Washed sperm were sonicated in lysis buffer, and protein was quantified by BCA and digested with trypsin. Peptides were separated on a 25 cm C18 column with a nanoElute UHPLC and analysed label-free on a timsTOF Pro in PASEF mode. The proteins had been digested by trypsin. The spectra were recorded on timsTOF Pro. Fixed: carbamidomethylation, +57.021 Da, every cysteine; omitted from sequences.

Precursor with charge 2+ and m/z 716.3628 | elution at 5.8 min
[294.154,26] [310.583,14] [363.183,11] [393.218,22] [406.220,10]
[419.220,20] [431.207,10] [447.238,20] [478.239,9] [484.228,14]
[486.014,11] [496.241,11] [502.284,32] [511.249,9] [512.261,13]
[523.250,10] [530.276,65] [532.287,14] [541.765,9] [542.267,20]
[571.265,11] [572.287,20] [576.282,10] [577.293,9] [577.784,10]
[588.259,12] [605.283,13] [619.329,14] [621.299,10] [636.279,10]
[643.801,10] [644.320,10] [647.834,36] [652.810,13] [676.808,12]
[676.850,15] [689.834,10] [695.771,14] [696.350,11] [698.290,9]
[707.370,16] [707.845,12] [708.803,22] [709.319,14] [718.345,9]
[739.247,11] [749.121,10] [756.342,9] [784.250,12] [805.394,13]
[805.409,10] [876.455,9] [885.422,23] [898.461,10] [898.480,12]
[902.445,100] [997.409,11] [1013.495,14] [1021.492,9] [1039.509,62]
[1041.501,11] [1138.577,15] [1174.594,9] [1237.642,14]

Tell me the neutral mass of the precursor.
Evaluating 2 × (m/z − 1.00728) gives 1430.711 Da.

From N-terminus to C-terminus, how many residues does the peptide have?
14 residues.

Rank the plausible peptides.
HGVVHPSLADSANK, probability 99%

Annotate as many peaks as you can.
294.154 b3, 393.218 b4, 419.220 y4, 502.284 a5, 511.249 y10-H2O²⁺, 512.261 b5-H2O, 530.276 b5, 541.765 b11-H2O²⁺, 571.265 int. PSLADS, 577.293 b12-H2O²⁺, 588.259 y6-NH3, 605.283 y6, 619.329 y12²⁺, 647.834 y13²⁺, 696.350 b7-H2O, 707.370 prec-H2O²⁺, 707.845 prec-NH3²⁺, 805.409 y8, 885.422 y9-NH3, 898.480 b9, 902.445 y9, 1013.495 b10, 1021.492 y10-H2O, 1039.509 y10, 1138.577 y11, 1237.642 y12

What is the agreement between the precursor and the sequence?
We calculate m/z 716.3706, so the error is -10.9 ppm.

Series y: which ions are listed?
y4, y6, y8, y9, y10, y11, y12 and y13.

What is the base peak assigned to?
m/z 902.445 is due to y9, that is, the last 9 residues (PSLADSANK), charge 1+.

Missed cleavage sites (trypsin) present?
Zero missed sites.